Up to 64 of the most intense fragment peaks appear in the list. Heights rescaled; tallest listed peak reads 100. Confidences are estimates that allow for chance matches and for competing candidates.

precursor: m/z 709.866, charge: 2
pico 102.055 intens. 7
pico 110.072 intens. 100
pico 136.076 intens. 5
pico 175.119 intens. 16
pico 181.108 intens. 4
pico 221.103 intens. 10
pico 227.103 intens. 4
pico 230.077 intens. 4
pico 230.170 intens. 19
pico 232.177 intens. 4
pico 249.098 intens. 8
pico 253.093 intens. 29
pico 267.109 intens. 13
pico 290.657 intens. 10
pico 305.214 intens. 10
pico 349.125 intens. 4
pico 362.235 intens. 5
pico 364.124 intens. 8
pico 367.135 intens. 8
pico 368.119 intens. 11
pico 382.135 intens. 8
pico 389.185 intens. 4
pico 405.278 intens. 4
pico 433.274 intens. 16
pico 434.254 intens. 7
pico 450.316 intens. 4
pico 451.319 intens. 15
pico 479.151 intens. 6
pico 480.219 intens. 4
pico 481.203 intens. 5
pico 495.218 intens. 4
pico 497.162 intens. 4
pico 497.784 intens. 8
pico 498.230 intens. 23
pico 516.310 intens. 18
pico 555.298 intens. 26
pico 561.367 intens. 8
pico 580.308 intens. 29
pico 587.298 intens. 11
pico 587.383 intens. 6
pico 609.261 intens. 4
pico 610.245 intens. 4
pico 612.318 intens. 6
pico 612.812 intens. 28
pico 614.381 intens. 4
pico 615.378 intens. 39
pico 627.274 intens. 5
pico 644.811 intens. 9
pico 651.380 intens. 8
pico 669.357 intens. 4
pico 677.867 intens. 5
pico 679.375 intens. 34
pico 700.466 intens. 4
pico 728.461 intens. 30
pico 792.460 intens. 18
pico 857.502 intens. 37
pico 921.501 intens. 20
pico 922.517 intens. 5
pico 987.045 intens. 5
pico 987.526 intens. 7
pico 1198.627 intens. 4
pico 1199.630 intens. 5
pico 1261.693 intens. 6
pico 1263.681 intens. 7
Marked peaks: 498.230 -> y4, 627.274 -> y5 +E, 362.235 -> b1 +(tmtpro)-G, 433.274 -> b2 +A, 580.308 -> b3 +M(ox), 679.375 -> b4 +V, 792.460 -> b5 +I, 921.501 -> b6 +E, 587.298 -> b8²⁺ +HD, 480.219 -> y4-H2O, 481.203 -> y4-NH3, 609.261 -> y5-H2O, 610.245 -> y5-NH3, 516.310 -> b3-CH4SO, 615.378 -> b4-CH4SO, 728.461 -> b5-CH4SO, 857.502 -> b6-CH4SO, 405.278 -> a2, 651.380 -> a4, 677.867 -> p-CH4SO²⁺, 364.124 -> int EHD-H2O, 367.135 -> int HDN, 382.135 -> int EHD, 495.218 -> int IEHD, 102.055 -> immonium E, 110.072 -> immonium H, 305.214 -> cleaved tag
Best match: (tmtpro)-GAM(ox)VIEHDNL
Est. probability: 99%
Alternatives: none close
Mods: a TMTpro tag on the N-terminus and oxidation on M3
Share of listed intensity explained: 59%
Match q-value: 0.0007
Measured neutral mass: 1417.717 Da
Order not shown by the fragments: H7-D8, N9-L10

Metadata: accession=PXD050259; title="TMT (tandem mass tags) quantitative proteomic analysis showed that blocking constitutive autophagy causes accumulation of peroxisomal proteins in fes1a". Material from Arabidopsis thaliana was analysed. Recorded for this sample: material: seedlings; medium: MS solid medium. Digestion enzyme: trypsin. Run on Q Exactive HF, fragmented with HCD.